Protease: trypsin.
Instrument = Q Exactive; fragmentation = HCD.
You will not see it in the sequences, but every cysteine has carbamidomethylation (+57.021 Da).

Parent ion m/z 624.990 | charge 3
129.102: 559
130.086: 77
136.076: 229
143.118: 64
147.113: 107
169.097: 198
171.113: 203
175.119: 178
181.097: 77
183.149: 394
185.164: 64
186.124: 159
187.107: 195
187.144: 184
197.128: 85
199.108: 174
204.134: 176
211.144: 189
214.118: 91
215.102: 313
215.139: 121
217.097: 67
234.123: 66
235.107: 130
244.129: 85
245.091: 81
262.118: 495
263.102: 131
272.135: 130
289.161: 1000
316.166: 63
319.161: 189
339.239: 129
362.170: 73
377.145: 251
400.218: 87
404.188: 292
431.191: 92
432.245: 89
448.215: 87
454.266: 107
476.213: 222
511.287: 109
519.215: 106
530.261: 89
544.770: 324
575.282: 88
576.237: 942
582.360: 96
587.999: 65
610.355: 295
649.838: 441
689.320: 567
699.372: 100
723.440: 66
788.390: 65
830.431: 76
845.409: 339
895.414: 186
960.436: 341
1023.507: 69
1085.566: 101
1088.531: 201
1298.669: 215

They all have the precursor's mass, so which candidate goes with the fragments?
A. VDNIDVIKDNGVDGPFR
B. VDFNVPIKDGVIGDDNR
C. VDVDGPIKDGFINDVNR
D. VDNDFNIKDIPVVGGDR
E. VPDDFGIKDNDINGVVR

Final answer: B, VDFNVPIKDGVIGDDNR.

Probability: 0.99
Peak annotations: 289.161 y2; 576.237 y5; 689.320 y6; 262.118 int FN; 649.838 y12++; 183.149 int PI-CO; 960.436 y9; 845.409 y8; 544.770 y10++; 215.102 b2; 610.355 int PIKDGV; 404.188 y3; 377.145 int DFN; 476.213 b4; 1298.669 y12; 171.113 int IG; 1088.531 y10; 187.107 a2; 211.144 int PI; 175.119 y1; 186.124 int NV-CO; 263.102 int DF; 235.107 int DF-CO; 272.135 y2-NH3; 339.239 int PIK; 511.287 int PIKDG; 454.266 int PIKD; 519.215 y4; 1085.566 b10; 699.372 y13++; 214.118 int NV; 575.282 b5; 448.215 a4; 400.218 int KDGV; 197.128 int VP; 244.129 int KD; 362.170 b3; 234.123 int FN-CO; 788.390 y7; 143.118 int IG-CO